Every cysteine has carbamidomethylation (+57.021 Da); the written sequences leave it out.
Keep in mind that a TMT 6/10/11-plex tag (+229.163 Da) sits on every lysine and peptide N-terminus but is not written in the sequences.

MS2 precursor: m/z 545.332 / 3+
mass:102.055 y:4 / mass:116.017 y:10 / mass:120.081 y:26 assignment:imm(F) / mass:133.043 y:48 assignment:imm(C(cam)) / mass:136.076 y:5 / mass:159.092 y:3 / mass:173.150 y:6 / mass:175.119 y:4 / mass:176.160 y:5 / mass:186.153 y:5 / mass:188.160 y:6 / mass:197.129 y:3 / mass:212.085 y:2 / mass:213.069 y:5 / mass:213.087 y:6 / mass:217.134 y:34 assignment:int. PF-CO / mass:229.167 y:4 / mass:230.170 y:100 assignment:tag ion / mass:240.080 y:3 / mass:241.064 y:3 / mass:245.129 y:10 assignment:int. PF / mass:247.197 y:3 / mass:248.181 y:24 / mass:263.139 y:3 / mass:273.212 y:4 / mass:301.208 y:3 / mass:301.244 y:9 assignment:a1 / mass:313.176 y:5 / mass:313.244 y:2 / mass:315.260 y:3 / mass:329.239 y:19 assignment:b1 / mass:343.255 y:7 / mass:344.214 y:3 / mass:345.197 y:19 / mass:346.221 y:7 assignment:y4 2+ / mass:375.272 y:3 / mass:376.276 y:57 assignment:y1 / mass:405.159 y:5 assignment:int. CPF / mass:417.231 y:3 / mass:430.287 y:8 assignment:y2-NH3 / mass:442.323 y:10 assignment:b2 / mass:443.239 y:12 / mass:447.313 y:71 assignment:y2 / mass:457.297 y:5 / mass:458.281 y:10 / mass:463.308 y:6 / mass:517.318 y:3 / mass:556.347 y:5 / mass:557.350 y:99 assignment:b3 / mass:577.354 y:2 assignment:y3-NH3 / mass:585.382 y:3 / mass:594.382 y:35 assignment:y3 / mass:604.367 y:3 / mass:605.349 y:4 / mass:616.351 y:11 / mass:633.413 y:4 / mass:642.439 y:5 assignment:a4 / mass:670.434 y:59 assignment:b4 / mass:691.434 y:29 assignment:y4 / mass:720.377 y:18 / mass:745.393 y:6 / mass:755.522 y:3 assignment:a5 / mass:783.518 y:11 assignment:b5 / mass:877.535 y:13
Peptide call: VIDLICPFAK, confident
Theoretical neutral mass: 1632.9679 Da
Share of listed intensity explained: 71%
Bonds covered: 9 of 9
Order not fixed by the main ion series: none

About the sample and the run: Cleavage enzyme: trypsin. MS/MS on Q Exactive HF, fragmentation by HCD.